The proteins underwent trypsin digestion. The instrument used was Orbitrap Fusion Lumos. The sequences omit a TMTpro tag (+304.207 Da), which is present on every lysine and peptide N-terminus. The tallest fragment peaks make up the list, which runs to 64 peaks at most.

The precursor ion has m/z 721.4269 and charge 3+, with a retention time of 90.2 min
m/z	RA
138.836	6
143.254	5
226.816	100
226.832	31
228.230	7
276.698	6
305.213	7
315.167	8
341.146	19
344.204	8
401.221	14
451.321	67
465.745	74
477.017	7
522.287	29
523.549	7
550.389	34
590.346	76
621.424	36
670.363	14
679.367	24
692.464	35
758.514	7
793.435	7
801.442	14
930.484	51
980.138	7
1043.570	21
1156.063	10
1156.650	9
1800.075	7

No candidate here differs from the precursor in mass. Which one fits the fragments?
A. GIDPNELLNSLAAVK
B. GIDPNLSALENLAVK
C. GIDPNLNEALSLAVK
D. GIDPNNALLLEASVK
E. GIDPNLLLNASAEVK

The answer is GIDPNELLNSLAAVK, option A. Totals of matched b and y ions: 9 for A, 5 for B, 5 for C, 4 for D and 4 for E.

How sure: 99%
Explained peaks: 305.213 -> cleaved tag; 315.167 -> internal-LNS; 341.146 -> internal-PNE; 451.321 -> y1; 550.389 -> y2; 590.346 -> b3; 621.424 -> y3; 692.464 -> y4; 801.442 -> b5; 930.484 -> b6; 1043.570 -> b7; 1156.650 -> b8